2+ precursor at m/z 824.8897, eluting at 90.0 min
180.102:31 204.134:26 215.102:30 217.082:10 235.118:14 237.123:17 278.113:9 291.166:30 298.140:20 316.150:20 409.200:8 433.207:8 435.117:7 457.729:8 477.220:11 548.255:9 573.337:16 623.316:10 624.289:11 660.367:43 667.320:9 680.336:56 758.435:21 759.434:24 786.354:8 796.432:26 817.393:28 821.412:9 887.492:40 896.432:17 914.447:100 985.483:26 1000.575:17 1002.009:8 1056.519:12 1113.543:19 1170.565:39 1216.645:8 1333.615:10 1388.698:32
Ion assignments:
ion	m/z
y2 +GK	204.134
y3 +S	291.166
y7	623.316
y8 +G	680.336
y9 +H	817.393
y9^2	409.200
y10 +P	914.447
y10^2	457.729
y11 +A	985.483
y12 +A	1056.519
y13 +G	1113.543
y14 +G	1170.565
y15 +Y	1333.615
y15^2	667.320
b2 +VD	215.102
b3 +T	316.150
y10-H2O	896.432
b3-H2O	298.140
internal-DT	217.082
internal-PH	235.118
internal-YGG	278.113
internal-PHGGGA	477.220
Rank 1: VDTYGGAAPHGGGAFSGK
Est. probability: 99%
PTMs: none; Elemental formula: C72H105N21O24; Monoisotopic mass: 1647.7641 Da; Error: +0.4 ppm; Share of listed intensity explained: 60%; Bonds covered: 12 of 17; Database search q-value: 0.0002; Protein: S-adenosylmethionine synthase (metK, Q8KEG7); Location: 265-282; Organism: Chlorobaculum tepidum; Observed mass: 1647.765 Da; Cleavage: one end was not made by the enzyme; Order not shown by the fragments: V1-D2, G12-F15, G17-K18

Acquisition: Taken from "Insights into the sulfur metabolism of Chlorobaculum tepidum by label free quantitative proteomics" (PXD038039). In terms of species, the sample is from Chlorobaculum tepidum TLS. Recorded for this sample: material: whole cell lysate; time: 20 hours post incubation. Proteolysis: trypsin. MS/MS fragmentation: HCD.